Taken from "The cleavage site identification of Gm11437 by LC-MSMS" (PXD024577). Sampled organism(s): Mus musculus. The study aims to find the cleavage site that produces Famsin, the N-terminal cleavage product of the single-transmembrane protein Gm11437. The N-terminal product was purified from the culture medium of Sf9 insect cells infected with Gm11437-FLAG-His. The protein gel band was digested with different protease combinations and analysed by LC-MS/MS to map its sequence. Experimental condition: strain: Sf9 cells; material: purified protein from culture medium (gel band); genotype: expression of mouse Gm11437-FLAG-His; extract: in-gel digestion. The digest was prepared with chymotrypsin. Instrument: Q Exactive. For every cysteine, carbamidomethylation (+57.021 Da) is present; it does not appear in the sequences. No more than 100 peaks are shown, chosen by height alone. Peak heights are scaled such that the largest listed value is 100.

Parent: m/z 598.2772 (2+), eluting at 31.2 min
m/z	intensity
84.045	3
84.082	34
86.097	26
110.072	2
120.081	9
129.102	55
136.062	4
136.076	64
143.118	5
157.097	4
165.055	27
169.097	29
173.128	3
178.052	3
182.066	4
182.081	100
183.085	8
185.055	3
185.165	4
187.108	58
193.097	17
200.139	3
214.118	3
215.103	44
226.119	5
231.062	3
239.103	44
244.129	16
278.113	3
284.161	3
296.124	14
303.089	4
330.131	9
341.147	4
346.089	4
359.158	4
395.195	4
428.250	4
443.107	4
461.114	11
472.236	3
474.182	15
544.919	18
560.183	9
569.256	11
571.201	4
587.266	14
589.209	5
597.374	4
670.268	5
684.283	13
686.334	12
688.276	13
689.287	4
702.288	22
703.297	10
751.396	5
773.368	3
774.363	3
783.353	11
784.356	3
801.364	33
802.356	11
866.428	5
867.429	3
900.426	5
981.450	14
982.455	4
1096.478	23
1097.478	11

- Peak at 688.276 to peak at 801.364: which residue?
  The spacing comes out at 113.088. That corresponds to leucine or isoleucine (L/I), residue mass 113.084.

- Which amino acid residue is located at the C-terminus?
  It is tyrosine (Y).

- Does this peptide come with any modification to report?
  No, none.

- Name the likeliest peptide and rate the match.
  VDDDDKIVGGY, very strong, 99%

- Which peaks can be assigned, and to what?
  y1 +Y at 182.081 | y2 +G at 239.103 | y3 +G at 296.124 | y4 +V at 395.195 | y7 +DKI at 751.396 | y8 +D at 866.428 | y9 +D at 981.450 | y10 +D at 1096.478 | b2 +VD at 215.103 | b3 +D at 330.131 | b5 +DD at 560.183 | b6 +K at 688.276 | b7 +I at 801.364 | b8 +V at 900.426 | y3-H2O at 278.113 | b6-H2O at 670.268 | b7-H2O at 783.353 | a2 at 187.108 | a7 at 773.368 | int VG-CO at 129.102 | int VG at 157.097 | int VGG at 214.118 | int DD at 231.062 | int DK at 244.129 | int DDD at 346.089 | int DDK at 359.158 | int DDDD at 461.114 | int DDDK at 474.182 | K-NH3 immonium at 84.082 | L/I immonium at 86.097 | Y immonium at 136.076 | y1 iso1 at 183.085 | b7-H2O iso1 at 784.356 | y8 iso1 at 867.429 | y9 iso1 at 982.455 | y10 iso1 at 1097.478

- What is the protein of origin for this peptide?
  Anionic trypsin-2 (Prss2, P07146), residues 18 to 28; number of other genes with the same peptide: 7.

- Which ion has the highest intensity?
  The signal at m/z 182.081 is annotated y1: the last residue (Y), charge 1+.